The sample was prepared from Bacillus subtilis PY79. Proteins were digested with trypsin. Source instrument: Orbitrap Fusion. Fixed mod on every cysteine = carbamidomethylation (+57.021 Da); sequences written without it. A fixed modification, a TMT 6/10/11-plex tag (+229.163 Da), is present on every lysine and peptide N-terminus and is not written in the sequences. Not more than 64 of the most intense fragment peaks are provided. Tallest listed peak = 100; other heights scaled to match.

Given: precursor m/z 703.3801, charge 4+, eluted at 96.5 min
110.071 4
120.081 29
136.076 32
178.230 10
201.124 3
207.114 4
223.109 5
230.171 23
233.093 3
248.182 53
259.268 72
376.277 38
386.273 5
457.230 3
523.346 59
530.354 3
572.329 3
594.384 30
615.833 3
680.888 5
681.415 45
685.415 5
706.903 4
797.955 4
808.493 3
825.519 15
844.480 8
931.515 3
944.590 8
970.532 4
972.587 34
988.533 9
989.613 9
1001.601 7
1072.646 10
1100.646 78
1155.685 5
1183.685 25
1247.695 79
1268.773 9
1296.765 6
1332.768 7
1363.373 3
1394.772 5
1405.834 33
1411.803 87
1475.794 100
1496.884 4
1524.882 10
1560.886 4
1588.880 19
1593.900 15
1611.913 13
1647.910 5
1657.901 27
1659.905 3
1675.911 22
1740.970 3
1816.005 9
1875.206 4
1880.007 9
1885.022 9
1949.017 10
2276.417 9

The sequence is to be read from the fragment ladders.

Converting the precursor at m/z 703.3801 (4+) to neutral mass gives 2809.491 Da.

y series, read from the C-terminus, beginning at water plus a proton (19.018):
y1 376.277: +357.259 = K(+229.16)
y2 523.346: +147.069 = F
y3 594.384: +71.038 = A
y4 681.415: +87.031 = S
y5 844.480: +163.065 = Y
y6 931.515: +87.035 = S
y7 988.533: +57.018 = G
Last y ion to MH+: 1821.97 = an unresolved gap

For the b series, read from the N-terminus and start from a proton (1.007):
b1 386.273: +385.266 = R with the terminal +229.16
b(n) 825.519: +439.246 = an unresolved gap
b(n) 972.587: +147.068 = F
b(n) 1100.646: +128.059 = Q
b(n) 1475.794: +375.148 = an unresolved gap
b(n) 1588.880: +113.086 = L/I
b(n) 1675.911: +87.031 = S
b(n) 1880.007: +204.096 = a gap that may be F + G (this step gives no order)

Joining the ladders at b 1675.911 and y 988.533: 147.06 = F

Result: R{439.246}FQ{375.148}LSFGSYSAFK, incomplete where a mass is shown. Each L may be isoleucine.

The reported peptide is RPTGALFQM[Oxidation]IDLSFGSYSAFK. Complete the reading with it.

439.246 Da is PTGAL, whose residues add up to 439.243.
375.148 Da is M[Oxidation]ID, whose residues add up to 375.146.
Whole peptide: calculated 2809.488 Da, measured 2809.491.

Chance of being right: 0.99
Interpreted peaks:
b11: 1475.794
b11-CH4SO: 1411.803
b8: 1100.646
y2: 523.346
y4: 681.415
y1: 376.277
b7: 972.587
immonium Y: 136.076
y3: 594.384
immonium F: 120.081
b13-H2O: 1657.901
b9-CH4SO: 1183.685
tag ion: 230.171
b13: 1675.911
b12: 1588.880
b6: 825.519
b13-CH4SO: 1611.913
a8: 1072.646
b12-CH4SO: 1524.882
b16-H2O: 1949.017
y7: 988.533
b15: 1880.007
b15-CH4SO: 1816.005
y5: 844.480
a7: 944.590
b10-CH4SO: 1296.765
b10²⁺: 680.888
b1: 386.273
a13: 1647.910
y7-H2O: 970.532
a12: 1560.886
b9-NH3²⁺: 615.833
y6: 931.515
b6-NH3: 808.493
internal LS: 201.124